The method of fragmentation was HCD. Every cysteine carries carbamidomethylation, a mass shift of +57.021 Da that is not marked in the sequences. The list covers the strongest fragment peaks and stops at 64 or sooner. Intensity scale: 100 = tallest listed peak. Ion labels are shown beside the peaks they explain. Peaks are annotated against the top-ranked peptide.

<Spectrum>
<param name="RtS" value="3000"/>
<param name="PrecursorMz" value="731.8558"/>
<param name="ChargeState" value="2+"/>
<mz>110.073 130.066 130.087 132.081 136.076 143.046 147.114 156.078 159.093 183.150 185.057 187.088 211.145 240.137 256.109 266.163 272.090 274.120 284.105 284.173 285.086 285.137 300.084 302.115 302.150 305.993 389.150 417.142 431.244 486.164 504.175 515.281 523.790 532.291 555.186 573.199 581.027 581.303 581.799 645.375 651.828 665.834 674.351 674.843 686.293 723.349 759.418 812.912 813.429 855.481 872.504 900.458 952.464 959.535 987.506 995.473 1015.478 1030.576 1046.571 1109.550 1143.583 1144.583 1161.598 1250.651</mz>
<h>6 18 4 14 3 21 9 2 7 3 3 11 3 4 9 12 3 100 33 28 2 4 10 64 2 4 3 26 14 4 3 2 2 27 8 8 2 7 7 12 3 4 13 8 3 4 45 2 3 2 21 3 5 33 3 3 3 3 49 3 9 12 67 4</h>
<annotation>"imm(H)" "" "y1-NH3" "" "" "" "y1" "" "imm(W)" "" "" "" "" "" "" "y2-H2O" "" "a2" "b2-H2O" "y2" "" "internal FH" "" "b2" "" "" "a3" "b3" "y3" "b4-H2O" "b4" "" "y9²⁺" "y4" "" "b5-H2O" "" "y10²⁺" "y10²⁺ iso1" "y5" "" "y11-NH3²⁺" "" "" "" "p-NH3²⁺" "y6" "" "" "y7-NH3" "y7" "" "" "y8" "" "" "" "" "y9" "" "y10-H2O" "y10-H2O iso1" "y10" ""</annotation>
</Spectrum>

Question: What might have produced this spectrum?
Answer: DWDSSINLTFHK - firm

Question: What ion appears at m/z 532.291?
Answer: The signal at m/z 532.291 corresponds to y4, namely the last 4 residues (TFHK), charge 1+.

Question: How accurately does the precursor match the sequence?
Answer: Error in ppm: +5.6 (calculated m/z 731.8517).

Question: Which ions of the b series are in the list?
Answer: b2, b3 and b4.

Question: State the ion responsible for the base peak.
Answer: The signal at m/z 274.120 is annotated a2: the first 2 residues (DW), charge 1+, minus CO.